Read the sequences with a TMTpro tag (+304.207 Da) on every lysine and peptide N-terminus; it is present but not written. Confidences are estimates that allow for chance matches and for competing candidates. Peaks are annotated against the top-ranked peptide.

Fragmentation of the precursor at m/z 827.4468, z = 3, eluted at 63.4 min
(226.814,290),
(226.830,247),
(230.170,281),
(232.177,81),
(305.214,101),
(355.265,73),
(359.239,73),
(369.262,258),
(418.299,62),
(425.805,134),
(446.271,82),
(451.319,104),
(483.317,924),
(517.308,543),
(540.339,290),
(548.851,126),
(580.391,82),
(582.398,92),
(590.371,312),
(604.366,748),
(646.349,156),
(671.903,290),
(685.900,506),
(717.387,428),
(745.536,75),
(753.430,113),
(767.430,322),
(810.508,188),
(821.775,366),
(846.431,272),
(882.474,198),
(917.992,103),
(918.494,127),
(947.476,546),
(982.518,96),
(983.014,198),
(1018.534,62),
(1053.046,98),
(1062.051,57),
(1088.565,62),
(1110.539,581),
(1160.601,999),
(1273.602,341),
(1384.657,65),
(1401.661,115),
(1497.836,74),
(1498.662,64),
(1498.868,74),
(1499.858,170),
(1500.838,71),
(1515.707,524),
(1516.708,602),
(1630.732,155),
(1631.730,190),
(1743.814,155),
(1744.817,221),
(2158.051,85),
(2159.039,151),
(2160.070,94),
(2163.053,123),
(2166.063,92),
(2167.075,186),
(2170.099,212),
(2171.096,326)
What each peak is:
| m/z | ion |
|---|---|
| 359.239 | y3 +LAR |
| 446.271 | y4 +S |
| 517.308 | y5 +A |
| 646.349 | y6 +E |
| 717.387 | y7 +A |
| 846.431 | y8 +E |
| 947.476 | y9 +T |
| 1110.539 | y10 +Y |
| 1273.602 | y11 +Y |
| 1401.661 | y12 +Q |
| 1515.707 | y13 +N |
| 1630.732 | y14 +D |
| 1743.814 | y15 +L |
| 369.262 | b1 2+ +K |
| 425.805 | b2 2+ +L |
| 483.317 | b3 2+ +D |
| 540.339 | b4 2+ +N |
| 604.366 | b5 2+ +Q |
| 685.900 | b6 2+ +Y |
| 767.430 | b7 2+ +Y |
| 882.474 | b9 2+ +TE |
| 917.992 | b10 2+ +A |
| 982.518 | b11 2+ +E |
| 821.775 | parent-NH3 3+ |
| 305.214 | cleaved tag |
| 918.494 | b10 2+ M+1 |
| 983.014 | b11 2+ M+1 |
| 1516.708 | y13 M+1 |
| 1631.730 | y14 M+1 |
| 1744.817 | y15 M+1 |
Sequences that fit:
  KLDNQYYTEAEASLAR [99%]
Modified residues: only the fixed ones
Calculated mass: 2479.3204 Da
Precursor error: -0.7 ppm
Matched intensity: 63%
Cleavages seen: 13 of 15
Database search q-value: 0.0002
Precursor neutral mass: 2479.319 Da

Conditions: Protease: trypsin. Which instrument? Orbitrap Fusion Lumos.